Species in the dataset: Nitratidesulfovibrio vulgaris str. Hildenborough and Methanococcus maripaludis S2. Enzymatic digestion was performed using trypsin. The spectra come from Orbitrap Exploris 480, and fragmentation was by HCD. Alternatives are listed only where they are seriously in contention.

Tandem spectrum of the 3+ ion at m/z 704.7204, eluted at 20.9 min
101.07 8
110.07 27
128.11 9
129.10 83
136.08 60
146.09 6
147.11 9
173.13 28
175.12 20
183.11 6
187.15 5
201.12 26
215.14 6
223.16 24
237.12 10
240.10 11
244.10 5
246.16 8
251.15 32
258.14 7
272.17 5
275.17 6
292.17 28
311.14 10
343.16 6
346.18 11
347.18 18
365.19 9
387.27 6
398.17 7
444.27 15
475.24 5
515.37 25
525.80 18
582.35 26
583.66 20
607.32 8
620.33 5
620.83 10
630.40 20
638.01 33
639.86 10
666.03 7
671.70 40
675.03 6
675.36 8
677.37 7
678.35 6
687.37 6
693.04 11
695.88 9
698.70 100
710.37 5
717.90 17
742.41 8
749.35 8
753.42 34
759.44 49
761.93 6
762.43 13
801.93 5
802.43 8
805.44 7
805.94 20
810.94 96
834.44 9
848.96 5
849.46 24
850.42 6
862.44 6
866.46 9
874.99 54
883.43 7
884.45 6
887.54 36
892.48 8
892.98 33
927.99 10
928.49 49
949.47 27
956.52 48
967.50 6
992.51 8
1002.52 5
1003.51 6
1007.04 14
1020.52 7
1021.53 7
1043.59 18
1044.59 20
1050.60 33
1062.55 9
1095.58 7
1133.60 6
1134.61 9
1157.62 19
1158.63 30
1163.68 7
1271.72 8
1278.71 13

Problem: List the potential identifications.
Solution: VTYKDAGVDIYKEDKVIR
Reliability: 99%

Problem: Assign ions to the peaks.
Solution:
imm Y: 136.08
a2+: 173.13
y1+: 175.12
b2-H2O+: 183.11
b2+: 201.12
internal DAG: 244.10
internal KE: 258.14
internal YK: 292.17
internal DAGV: 343.16
b3-H2O+: 346.18
y3+: 387.27
y7++: 444.27
b9++: 475.24
y4+: 515.37
y8++: 525.80
y9++: 582.35
y15+++: 583.66
b5+: 607.32
y5+: 630.40
y16+++: 638.01
y10++: 639.86
y17+++: 671.70
b6+: 678.35
y12++: 717.90
y6-NH3+: 742.41
y13++: 753.42
y6+: 759.44
y14-H2O++: 801.93
y14-NH3++: 802.43
y14++: 810.94
b8+: 834.44
y15++: 874.99
y7+: 887.54
b9+: 949.47
y16++: 956.52
y17++: 1007.04
y8+: 1050.60
b10+: 1062.55
y9+: 1163.68
y10+: 1278.71